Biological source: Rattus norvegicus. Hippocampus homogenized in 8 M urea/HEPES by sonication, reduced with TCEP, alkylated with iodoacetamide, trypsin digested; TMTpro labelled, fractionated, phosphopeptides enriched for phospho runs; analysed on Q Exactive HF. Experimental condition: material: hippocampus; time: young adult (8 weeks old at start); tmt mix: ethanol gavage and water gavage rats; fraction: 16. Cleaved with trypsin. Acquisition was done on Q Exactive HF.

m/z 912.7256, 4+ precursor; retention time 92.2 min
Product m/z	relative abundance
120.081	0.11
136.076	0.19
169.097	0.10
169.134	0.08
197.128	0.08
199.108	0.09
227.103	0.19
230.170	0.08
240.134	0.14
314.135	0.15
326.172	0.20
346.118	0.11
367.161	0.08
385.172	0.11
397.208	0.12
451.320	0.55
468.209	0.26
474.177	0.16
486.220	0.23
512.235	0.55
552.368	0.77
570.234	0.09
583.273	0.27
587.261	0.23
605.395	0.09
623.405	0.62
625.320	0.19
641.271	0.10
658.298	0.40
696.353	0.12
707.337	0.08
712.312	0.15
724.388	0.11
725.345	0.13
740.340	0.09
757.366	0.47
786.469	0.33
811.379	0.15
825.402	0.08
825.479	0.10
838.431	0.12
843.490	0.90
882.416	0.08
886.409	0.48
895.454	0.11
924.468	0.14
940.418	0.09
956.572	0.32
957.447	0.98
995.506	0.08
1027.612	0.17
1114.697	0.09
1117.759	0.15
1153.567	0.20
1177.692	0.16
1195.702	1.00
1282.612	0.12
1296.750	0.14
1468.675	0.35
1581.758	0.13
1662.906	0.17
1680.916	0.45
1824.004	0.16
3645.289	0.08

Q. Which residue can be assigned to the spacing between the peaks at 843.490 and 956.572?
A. A gap of 113.082 fits leucine or isoleucine (L/I), residue mass 113.084.

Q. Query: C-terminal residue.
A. K, that is, lysine.

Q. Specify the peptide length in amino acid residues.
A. 33 residues long.

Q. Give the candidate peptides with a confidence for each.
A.
1) C[Carbamidomethyl]GQQLAVEAPVEADLVSTVPESATPAALGYATK[TMTpro] 99%

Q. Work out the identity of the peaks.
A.
* 136.076 = immonium Y
* 169.097 = internal AP
* 169.134 = internal PV-CO
* 197.128 = internal PV
* 199.108 = internal TP
* 227.103 = internal PE
* 240.134 = internal PAA
* 314.135 = internal PES
* 326.172 = internal PVE
* 346.118 = b3
* 385.172 = internal PESA
* 397.208 = internal VEAP
* 451.320 = y1
* 474.177 = b4
* 486.220 = internal PESAT
* 512.235 = internal PVEAD
* 552.368 = y2
* 570.234 = b5-NH3
* 583.273 = internal PESATP
* 587.261 = b5
* 605.395 = y3-H2O
* 623.405 = y3
* 625.320 = internal PVEADL
* 641.271 = b6-NH3
* 658.298 = b6
* 740.340 = b7-NH3
* 757.366 = b7
* 786.469 = y4
* 825.479 = y5-H2O
* 843.490 = y5
* 886.409 = b8
* 940.418 = b9-NH3
* 956.572 = y6
* 957.447 = b9
* 1027.612 = y7
* 1153.567 = b11
* 1177.692 = y9-H2O
* 1195.702 = y9
* 1282.612 = b12
* 1296.750 = y10
* 1468.675 = b14
* 1581.758 = b15
* 1662.906 = y14-H2O
* 1680.916 = y14

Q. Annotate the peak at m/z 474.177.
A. The signal at m/z 474.177 corresponds to b4, namely the first 4 residues (CGQQ), charge 1+.

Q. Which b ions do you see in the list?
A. b3, b4, b5, b6, b7, b8, b9, b11, b12, b14 and b15.